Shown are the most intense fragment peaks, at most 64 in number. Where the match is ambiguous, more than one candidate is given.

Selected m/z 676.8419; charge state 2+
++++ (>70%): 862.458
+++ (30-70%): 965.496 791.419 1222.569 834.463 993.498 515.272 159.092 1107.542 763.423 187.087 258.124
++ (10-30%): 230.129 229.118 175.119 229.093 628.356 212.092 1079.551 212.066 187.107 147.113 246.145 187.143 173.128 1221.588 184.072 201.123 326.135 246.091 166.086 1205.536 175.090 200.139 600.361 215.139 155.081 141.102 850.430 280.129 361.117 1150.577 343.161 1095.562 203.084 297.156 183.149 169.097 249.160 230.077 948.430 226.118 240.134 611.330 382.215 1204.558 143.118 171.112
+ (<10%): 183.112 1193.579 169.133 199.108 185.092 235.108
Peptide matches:
- AWTRLYAMNNI - 99%
Calculated monoisotopic mass: 1351.6707 Da
Matched intensity: 52%
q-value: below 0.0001
Observed mass: 1351.669 Da
Peak annotations: 159.09 imm. W, 229.12 y(2)-17, 230.13 a(2), 246.15 y(2), 258.12 b(2), 343.16 y(3)-17, 515.27 b(4), 600.36 a(5), 611.33 b(5)-17, 628.36 b(5), 763.42 a(6), 791.42 b(6), 834.46 a(7), 862.46 b(7), 965.50 a(8), 993.50 b(8), 1079.55 a(9), 1095.56 y(9), 1107.54 b(9), 1204.56 b(10)-17, 1221.59 b(10)

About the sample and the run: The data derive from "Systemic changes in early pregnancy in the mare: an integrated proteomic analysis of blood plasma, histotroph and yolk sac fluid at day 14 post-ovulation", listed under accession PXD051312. organism=Equus caballus. Cleaved with trypsin. Precursors were fragmented using HCD.